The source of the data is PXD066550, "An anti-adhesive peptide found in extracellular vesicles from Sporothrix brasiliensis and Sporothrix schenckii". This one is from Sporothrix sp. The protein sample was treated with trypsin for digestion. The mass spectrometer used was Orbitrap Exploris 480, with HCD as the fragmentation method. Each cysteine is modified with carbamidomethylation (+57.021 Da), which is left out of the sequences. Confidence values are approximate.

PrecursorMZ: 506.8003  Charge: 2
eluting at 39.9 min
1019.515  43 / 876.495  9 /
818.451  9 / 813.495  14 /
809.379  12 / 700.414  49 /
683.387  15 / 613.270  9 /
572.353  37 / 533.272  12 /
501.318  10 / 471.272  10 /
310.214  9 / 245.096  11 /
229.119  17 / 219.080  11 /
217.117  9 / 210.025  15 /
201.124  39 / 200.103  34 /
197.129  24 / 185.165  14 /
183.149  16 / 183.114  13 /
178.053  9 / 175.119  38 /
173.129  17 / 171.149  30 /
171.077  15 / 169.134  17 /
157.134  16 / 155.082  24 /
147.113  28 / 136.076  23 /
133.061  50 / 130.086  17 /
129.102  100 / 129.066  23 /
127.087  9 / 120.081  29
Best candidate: GAALQANLVR
Probability: 99%
PTMs: none; Molecular formula: C43H77N15O13; Calculated monoisotopic mass: 1011.5825 Da; Error: +3.5 ppm; Matched intensity: 25%; Bond coverage: 6 of 9; Neutral mass: 1011.586 Da; Residues the ladder does not order: G1-A2, N7-V9
Matched peaks:
y6: 700.414
y1: 175.119
y5: 572.353
b3: 200.103
b2: 129.066
y6-NH3: 683.387
y7: 813.495
y4: 501.318